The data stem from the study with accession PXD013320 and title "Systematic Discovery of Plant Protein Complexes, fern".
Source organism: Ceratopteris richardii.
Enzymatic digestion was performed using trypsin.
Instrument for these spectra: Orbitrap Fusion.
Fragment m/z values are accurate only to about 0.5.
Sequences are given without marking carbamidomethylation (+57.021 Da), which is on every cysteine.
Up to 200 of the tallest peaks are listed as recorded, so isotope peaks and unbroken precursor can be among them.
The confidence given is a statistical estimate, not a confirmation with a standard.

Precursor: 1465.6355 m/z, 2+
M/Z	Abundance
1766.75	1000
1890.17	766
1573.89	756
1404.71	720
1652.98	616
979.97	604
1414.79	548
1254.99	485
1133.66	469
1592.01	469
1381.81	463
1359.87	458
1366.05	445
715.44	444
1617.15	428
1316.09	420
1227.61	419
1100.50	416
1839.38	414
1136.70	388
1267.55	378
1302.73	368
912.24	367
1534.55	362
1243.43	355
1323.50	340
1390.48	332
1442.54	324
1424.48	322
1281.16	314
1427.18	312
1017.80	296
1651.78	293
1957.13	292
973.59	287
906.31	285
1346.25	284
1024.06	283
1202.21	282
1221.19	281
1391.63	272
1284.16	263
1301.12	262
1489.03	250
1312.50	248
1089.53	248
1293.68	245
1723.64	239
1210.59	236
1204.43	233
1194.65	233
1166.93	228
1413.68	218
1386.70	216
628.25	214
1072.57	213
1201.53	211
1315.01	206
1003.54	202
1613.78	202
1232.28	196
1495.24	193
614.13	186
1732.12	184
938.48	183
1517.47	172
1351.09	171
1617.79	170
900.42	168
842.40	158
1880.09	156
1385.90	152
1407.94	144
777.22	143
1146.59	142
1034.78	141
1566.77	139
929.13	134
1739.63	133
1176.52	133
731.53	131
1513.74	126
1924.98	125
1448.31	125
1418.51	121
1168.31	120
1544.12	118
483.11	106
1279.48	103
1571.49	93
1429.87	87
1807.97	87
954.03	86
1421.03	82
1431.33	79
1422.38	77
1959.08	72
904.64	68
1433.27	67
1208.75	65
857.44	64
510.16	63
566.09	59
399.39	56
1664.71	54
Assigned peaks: 715.44: y7 | 857.44: y9 | 938.48: b8 | 1146.59: b10-18 | 1279.48: b11 | 1359.87: y13 | 1424.48: b12-18 | 1442.54: b12 | 1571.49: b13 | 1651.78: y15 | 1766.75: y16 | 1880.09: y17 | 1959.08: b16
Top hit: DGDTYQEELLDYEEEEDAAPDAIATK (fairly high, 90%)
Formula: C124H184N28O54
Calculated mass: 2929.2513 Da
Matched intensity: 13%
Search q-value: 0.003
Taxon: Ceratopteris richardii
Order not fixed by the main ion series: D1-E8, P20-K26